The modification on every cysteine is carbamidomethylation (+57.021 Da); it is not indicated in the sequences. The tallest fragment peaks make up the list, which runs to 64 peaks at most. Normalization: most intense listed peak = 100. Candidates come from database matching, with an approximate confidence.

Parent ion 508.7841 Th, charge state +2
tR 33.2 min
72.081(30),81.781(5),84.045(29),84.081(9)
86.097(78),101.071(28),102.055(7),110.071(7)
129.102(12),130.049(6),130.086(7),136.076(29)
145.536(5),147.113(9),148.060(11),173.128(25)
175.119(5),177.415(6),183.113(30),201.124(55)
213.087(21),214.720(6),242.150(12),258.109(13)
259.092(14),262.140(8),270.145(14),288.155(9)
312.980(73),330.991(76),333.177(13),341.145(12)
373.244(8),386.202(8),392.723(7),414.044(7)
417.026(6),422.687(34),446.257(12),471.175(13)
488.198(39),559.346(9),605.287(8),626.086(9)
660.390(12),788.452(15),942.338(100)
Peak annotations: 72.08 immonium V; 84.05 immonium E-H2O; 84.08 immonium K-NH3; 86.10 immonium L/I; 101.07 immonium Q; 102.06 a1; 129.10 y1-H2O; 130.09 y1-NH3; 147.11 y1; 201.12 a2; 262.14 y2; 333.18 y3; 446.26 y4; 559.35 y5; 660.39 y6; 788.45 y7
Candidate sequences: {"EVQTILADK": "99%"}
Modified residues: none
Theoretical neutral mass: 1015.5550 Da
Bonds covered: 7 of 8
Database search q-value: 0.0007
Observed mass: 1015.554 Da
Residues whose order the peaks leave open: E1-V2

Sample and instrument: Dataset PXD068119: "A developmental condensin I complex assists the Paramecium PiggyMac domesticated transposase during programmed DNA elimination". Sample from Paramecium tetraurelia. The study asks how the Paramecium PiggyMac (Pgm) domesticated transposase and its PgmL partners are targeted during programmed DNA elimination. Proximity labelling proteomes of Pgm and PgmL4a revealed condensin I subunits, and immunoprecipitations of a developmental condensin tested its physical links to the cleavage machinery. Peptides were produced with trypsin as the protease. Spectra from timsTOF Pro 2.